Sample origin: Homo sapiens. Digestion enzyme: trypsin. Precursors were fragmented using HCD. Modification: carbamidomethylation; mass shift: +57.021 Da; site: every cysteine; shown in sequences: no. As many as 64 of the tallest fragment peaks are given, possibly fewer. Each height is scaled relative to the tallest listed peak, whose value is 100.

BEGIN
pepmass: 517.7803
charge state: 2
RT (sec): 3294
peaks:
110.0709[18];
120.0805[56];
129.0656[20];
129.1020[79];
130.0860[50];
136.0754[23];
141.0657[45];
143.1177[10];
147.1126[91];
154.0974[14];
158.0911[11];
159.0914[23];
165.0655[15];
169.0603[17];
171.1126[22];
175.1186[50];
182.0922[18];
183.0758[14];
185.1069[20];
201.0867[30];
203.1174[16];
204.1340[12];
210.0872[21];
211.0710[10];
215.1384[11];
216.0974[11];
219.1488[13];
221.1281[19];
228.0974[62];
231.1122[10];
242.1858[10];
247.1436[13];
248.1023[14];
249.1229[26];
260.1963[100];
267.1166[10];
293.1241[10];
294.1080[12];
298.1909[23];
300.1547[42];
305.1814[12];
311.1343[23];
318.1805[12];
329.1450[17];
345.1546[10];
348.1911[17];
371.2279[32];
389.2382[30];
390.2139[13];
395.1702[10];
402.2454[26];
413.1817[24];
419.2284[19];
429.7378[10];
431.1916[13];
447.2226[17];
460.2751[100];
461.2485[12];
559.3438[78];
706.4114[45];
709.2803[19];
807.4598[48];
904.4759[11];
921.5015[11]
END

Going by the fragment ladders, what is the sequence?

The precursor's neutral mass is 1033.546 Da, given m/z 517.7803 and charge 2+.

y ions in order from the C-terminus, measured from water plus a proton (19.018):
y1 147.1126: +128.0948 = K
y2 260.1963: +113.0837 = L/I
y3 389.2382: +129.0419 = E
y4 460.2751: +71.0369 = A
y5 559.3438: +99.0687 = V
y6 706.4114: +147.0676 = F
y7 807.4598: +101.0484 = T
y8 921.5015: +114.0417 = N
Remainder from the last y ion to MH+: 113.05 = A with the terminal +42.01

b series, reading in from the N-terminus, initial value a proton (1.007):
b(n) 228.0974: +227.0901 = a gap (residues unknown)
b(n) 329.1450: +101.0476 = T

The peptide comes out as (ac)-ANTFVAELK, calculated mass 1033.544 Da. Caveat: nothing in these steps tells L from I.

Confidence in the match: almost certain, 99%
Fragment annotation: F immonium = 120.0805 | y1-H2O = 129.1020 | y1-NH3 = 130.0860 | internal VA-CO = 143.1177 | y1 = 147.1126 | internal VA = 171.1126 | internal AE-H2O = 183.0758 | internal AE = 201.0867 | b2-H2O = 210.0872 | b2-NH3 = 211.0710 | internal NT = 216.0974 | internal FV-CO = 219.1488 | internal TF-CO = 221.1281 | b2 = 228.0974 | internal TF-H2O = 231.1122 | y2-H2O = 242.1858 | internal FV = 247.1436 | internal TF = 249.1229 | y2 = 260.1963 | internal VAE = 300.1547 | b3-H2O = 311.1343 | internal FVA = 318.1805 | b3 = 329.1450 | internal TFV = 348.1911 | y3-H2O = 371.2279 | y3 = 389.2382 | internal TFVA = 419.2284 | internal FVAE = 447.2226 | y4 = 460.2751 | y5 = 559.3438 | y6 = 706.4114 | y7 = 807.4598 | y8-NH3 = 904.4759 | y8 = 921.5015